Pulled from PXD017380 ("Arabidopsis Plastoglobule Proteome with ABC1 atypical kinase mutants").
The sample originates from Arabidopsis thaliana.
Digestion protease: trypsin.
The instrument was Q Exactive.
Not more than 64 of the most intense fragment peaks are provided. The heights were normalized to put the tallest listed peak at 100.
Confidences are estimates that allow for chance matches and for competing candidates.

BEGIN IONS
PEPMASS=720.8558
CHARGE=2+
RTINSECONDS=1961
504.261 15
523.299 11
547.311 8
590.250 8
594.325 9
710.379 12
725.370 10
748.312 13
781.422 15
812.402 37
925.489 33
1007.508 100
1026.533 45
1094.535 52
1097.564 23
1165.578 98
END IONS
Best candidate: FQASPEAYESAIK
Reliability: 99%
Other possibilities: nothing close
PTMs: none
Chemical formula: C65H97N15O22
Share of listed intensity explained: 63%
Backbone bonds with an ion: 6 of 12
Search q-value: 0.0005
Residues whose order the peaks leave open: F1-Q2, P5-E6, E9-K13
Annotation: 547.311: y5, 710.379: y6, 781.422: y7, 1007.508: y9, 504.261: y9^2+, 1094.535: y10, 1165.578: y11, 590.250: internal PEAYE
Likely interfering peptide: AGAGSATLSMAYAAAK (2+, m/z 720.87): 594.325: y6, 725.370: y7, 812.402: y8, 925.489: y9, 1026.533: y10, 1097.564: y11